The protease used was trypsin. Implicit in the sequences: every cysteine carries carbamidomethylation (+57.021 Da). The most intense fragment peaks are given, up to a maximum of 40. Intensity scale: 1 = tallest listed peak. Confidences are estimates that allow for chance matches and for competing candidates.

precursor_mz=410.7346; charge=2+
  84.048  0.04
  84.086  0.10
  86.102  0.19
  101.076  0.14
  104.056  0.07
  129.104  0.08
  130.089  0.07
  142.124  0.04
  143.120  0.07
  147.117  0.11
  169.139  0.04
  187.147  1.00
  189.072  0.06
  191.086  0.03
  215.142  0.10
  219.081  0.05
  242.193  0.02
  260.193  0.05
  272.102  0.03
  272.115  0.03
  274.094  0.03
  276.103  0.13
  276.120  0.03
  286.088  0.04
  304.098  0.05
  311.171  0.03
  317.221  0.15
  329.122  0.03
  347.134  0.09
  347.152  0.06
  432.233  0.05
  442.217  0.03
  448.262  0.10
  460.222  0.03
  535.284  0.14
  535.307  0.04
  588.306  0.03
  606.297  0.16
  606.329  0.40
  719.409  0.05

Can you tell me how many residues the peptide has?
It has 8 residues.

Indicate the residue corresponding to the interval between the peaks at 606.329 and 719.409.
Spacing 113.080 -> leucine or isoleucine (L/I), residue mass 113.084.

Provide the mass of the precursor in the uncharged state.
From (m/z − 1.00728) × 2 we get 819.455 Da.

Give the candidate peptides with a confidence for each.
TLASMGLK
Reliability: firm, 99%
Other possibilities: none

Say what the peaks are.
260.193: y2; 317.221: y3; 448.262: y4; 535.284: y5; 606.329: y6; 719.409: y7; 215.142: b2; 129.104: y1-H2O; 130.089: y1-NH3; 588.306: y6-H2O; 187.147: a2; 191.086: SM-CO internal; 219.081: SM internal; 276.103: SMG internal

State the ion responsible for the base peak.
Ion: a2. m/z: 187.147. Corresponds to the first 2 residues (TL), charge 1+, minus CO.